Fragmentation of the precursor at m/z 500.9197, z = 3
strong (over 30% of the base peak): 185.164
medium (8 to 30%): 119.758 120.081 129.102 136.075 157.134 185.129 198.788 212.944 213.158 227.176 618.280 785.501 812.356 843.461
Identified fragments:
136.08	Imm-Y
157.13	internal-LA-CO
185.13	internal-LA
185.16	a(2)
213.16	b(2)
227.18	internal-LL
618.28	y(6)
812.36	y(8)
Proposed peptides:
  VLLAEYGHVDDGGR (60%)
  none of these (40%)

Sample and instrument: organism=Microbacterium sp. The peptides result from digestion with trypsin. What were the spectra measured on? Q Exactive HF.